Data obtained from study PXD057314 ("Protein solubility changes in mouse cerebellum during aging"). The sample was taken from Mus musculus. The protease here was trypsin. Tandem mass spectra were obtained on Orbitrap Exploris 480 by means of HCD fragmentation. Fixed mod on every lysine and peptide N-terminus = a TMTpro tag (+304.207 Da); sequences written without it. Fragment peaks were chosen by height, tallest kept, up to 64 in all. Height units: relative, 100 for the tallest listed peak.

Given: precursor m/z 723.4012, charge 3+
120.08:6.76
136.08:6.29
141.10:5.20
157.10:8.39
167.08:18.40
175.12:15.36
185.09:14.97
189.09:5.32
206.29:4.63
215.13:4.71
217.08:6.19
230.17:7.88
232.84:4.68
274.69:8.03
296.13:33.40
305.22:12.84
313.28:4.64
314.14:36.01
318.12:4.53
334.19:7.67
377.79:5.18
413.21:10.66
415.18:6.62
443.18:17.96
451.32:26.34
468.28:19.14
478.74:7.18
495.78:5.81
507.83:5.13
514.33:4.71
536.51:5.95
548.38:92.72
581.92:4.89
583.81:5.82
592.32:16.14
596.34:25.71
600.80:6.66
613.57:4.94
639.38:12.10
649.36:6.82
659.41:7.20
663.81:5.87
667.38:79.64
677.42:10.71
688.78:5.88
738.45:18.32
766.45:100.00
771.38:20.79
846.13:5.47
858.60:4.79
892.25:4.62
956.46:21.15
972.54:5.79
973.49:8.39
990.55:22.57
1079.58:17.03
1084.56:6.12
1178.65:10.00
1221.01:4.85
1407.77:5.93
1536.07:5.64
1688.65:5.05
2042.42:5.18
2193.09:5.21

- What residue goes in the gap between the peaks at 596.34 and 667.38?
  A residue mass of 71.04, that of alanine (A), matches the observed gap of 71.04.

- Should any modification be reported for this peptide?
  Negative.

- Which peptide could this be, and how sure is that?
  #1 YQAVPSEVPSEEPK (confidence 0.99)

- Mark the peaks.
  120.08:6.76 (?)
136.08:6.29 (imm Y)
141.10:5.20 (?)
157.10:8.39 (int PS-CO)
167.08:18.40 (int PS-H2O)
175.12:15.36 (?)
185.09:14.97 (int PS)
189.09:5.32 (int SE-CO)
206.29:4.63 (?)
215.13:4.71 (?)
217.08:6.19 (int SE)
230.17:7.88 (?)
232.84:4.68 (?)
274.69:8.03 (y2²⁺)
296.13:33.40 (int PSE-H2O)
305.22:12.84 (cleaved tag)
313.28:4.64 (?)
314.14:36.01 (int PSE)
318.12:4.53 (?)
334.19:7.67 (?)
377.79:5.18 (?)
413.21:10.66 (int VPSE)
415.18:6.62 (?)
443.18:17.96 (int PSEE)
451.32:26.34 (y1)
468.28:19.14 (b1)
478.74:7.18 (?)
495.78:5.81 (y6²⁺)
507.83:5.13 (?)
514.33:4.71 (?)
536.51:5.95 (?)
548.38:92.72 (y2)
581.92:4.89 (?)
583.81:5.82 (?)
592.32:16.14 (?)
596.34:25.71 (b2)
600.80:6.66 (?)
613.57:4.94 (?)
639.38:12.10 (a3)
649.36:6.82 (?)
659.41:7.20 (y3-H2O)
663.81:5.87 (?)
667.38:79.64 (b3)
677.42:10.71 (y3)
688.78:5.88 (?)
738.45:18.32 (a4)
766.45:100.00 (b4)
771.38:20.79 (?)
846.13:5.47 (?)
858.60:4.79 (?)
892.25:4.62 (?)
956.46:21.15 (?)
972.54:5.79 (y6-H2O)
973.49:8.39 (?)
990.55:22.57 (y6)
1079.58:17.03 (b7)
1084.56:6.12 (?)
1178.65:10.00 (b8)
1221.01:4.85 (?)
1407.77:5.93 (?)
1536.07:5.64 (?)
1688.65:5.05 (?)
2042.42:5.18 (?)
2193.09:5.21 (?)

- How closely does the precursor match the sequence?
  The calculated m/z comes out at 723.3959, for an error of +7.4 ppm.

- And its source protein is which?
  Eukaryotic translation initiation factor 2A (Eif2a, Q8BJW6), residues 428 to 441.

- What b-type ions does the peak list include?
  b1, b2, b3, b4, b7 and b8.